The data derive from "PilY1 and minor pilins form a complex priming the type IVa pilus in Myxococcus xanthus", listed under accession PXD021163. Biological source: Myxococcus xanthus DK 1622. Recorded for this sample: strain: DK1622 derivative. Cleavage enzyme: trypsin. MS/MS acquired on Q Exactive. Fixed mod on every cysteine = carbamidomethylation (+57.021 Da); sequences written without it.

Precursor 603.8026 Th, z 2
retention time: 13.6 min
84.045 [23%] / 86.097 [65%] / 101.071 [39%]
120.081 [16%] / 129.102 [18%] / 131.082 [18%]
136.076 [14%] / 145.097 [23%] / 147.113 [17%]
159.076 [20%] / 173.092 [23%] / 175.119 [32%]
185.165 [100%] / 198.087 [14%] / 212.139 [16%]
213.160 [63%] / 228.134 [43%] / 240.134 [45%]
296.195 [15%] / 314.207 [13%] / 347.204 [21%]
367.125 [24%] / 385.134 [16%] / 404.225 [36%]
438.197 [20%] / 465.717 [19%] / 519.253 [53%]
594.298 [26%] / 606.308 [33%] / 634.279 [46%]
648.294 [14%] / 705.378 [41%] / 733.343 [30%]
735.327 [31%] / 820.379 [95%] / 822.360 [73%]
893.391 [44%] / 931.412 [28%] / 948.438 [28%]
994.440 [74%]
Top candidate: VLTASSEGDTAR
Probability: 0.99
Other candidates: none
Modifications: none; Formula: C48H83N15O21; Precursor mass error: +1.5 ppm; Share of listed intensity explained: 53%; Bonds covered: 8 of 11; Species: Myxococcus xanthus; Measured neutral mass: 1205.591 Da; Order not shown by the fragments: V1-L2, G8-D9, T10-A11
What each peak is: 175.119 y1 | 347.204 y3 | 519.253 y5 | 648.294 y6 | 735.327 y7 | 822.360 y8 | 893.391 y9 | 994.440 y10 | 213.160 b2 | 314.207 b3 | 438.197 y9-H2O^2 | 296.195 b3-H2O | 185.165 a2 | 131.082 internal-AS-CO | 145.097 internal-TA-CO | 159.076 internal-AS | 173.092 internal-TA | 84.045 Imm-E-H2O | 86.097 Imm-L/I